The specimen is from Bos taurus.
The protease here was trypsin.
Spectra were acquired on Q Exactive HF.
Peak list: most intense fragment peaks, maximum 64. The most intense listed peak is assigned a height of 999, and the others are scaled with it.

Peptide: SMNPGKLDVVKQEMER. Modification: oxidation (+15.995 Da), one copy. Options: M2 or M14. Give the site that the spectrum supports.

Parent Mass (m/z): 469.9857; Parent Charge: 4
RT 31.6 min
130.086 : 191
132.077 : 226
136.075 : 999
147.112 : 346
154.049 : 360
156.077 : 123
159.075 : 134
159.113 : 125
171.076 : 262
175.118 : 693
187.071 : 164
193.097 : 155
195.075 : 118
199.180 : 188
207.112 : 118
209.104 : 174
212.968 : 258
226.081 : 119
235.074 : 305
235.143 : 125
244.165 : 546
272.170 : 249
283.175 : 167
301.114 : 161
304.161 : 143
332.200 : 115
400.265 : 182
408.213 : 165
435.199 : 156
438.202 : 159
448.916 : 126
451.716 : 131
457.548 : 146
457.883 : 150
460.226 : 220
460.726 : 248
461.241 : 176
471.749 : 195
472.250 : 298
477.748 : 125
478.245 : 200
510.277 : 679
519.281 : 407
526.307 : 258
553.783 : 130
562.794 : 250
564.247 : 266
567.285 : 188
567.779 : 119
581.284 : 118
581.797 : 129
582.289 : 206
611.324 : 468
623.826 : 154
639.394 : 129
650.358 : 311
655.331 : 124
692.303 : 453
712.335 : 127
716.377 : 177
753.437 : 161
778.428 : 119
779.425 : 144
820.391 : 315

The modification must be on M2, not on M14, to fit y(13)³⁺ at 510.277, y(5) at 692.303 and y(6) at 820.391. The modified residue is M2: SM(+15.99)NPGKLDVVKQEMER.

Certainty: 99%
Peak annotations:
171.076 → b(2)-CH4SO
175.118 → y(1)
235.074 → b(2)
283.175 → int PGK
304.161 → y(2)
435.199 → y(3)
451.716 → y(7)-NH3²⁺
510.277 → y(13)³⁺
564.247 → y(4)
567.285 → y(9)²⁺
623.826 → y(10)²⁺
692.303 → y(5)
716.377 → y(12)²⁺
820.391 → y(6)